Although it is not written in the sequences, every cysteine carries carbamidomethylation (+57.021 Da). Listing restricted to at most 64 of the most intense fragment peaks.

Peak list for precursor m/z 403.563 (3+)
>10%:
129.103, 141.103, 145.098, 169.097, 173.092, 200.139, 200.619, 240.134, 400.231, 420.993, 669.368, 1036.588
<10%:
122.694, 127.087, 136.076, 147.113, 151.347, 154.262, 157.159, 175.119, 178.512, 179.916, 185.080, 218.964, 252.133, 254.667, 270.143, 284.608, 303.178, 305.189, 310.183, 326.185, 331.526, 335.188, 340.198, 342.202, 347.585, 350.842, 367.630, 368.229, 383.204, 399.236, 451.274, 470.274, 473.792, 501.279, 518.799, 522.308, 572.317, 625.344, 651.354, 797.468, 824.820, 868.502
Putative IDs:
1) ATPAAKPATPGAR	0.99
Mods: none | Chemical formula: C52H89N17O16 | Monoisotopic mass: 1207.6673 Da | Bond coverage: 10 of 12 | Protein match: Microtubule-associated protein 1A-like (LOC113508695, A0A7E5X2Y6) | Protein's organism: Trichoplusia ni | Measured neutral mass: 1207.667 Da | Stretches of unproven order: A1-T2, G11-A12
Labelled peaks:
mz,ion
669.368,y7
400.231,y4
169.097,int(PA)
200.619,y4++
145.098,a2
240.134,int(PAA)
1036.588,y11
141.103,int(PA-CO)
173.092,b2
200.139,int(AK)
518.799,y11++
572.317,y6
175.119,y1
303.178,y3
310.183,b7-H2O++
501.279,y5
368.229,int(PAAK)
651.354,y7-H2O
797.468,y8
868.502,y9
383.204,y4-NH3
335.188,y7++
522.308,b6-H2O
399.236,y8++
270.143,b3
252.133,b3-H2O
470.274,y10++
326.185,y7-H2O++

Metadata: Species in the dataset: Spodoptera frugiperda and Trichoplusia ni. Experimental condition: strain: High Five; material: cells; extract: tryptic peptides, high pH reversed-phase prefractionated; method: MaxQuant Andromeda peak list, HCD FTMS. enzyme=trypsin. Fragment peaks have been charge-reduced to 1+ wherever their charge could be determined.